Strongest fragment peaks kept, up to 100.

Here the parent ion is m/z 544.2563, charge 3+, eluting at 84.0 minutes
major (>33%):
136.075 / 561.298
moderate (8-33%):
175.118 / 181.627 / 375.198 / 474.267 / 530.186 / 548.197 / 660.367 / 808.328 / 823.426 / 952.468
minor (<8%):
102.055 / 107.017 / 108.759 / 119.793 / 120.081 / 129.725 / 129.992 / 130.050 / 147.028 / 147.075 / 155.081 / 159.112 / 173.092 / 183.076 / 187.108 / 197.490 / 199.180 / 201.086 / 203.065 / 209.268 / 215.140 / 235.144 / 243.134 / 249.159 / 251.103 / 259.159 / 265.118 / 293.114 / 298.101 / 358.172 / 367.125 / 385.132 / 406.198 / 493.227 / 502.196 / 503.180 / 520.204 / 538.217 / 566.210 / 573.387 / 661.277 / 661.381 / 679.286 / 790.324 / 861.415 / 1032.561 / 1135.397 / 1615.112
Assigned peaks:
175.118 y1 +R
375.198 y3 +AE
474.267 y4 +V
561.298 y5 +S
660.367 y6 +V
823.426 y7 +Y
952.468 y8 +E
201.086 b2 +EA
566.210 b5 +DSY
679.286 b6 +I
808.328 b7 +E
358.172 y3-NH3
183.076 b2-H2O
298.101 b3-H2O
385.132 b4-H2O
548.197 b5-H2O
661.277 b6-H2O
790.324 b7-H2O
102.055 a1
173.092 a2
159.112 internal VS-CO
187.108 internal VS
203.065 internal DS
215.140 internal IE-CO
243.134 internal IE
251.103 internal SY
265.118 internal EY-CO
293.114 internal EY
406.198 internal YIE
493.227 internal SYIE
136.075 immonium Y
Leading candidate: EADSYIEYVSVAER
Confidence: 0.99
Modified residues: none
Chemical formula: C71H107N17O27
Explained intensity: 80%
Bonds covered: 9 of 13
Species: Arabidopsis thaliana
Neutral mass: 1629.747 Da

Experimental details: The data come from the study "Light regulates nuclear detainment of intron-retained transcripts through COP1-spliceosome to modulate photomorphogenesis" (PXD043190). Taxon: Arabidopsis thaliana. Experimental condition: genotype: DCS2 overexpression (YFP tag); treatment: immunoprecipitation bait DCS2 (YFP tag). Proteolysis was carried out with trypsin. Fragmentation was carried out by HCD, with Orbitrap Fusion as the instrument.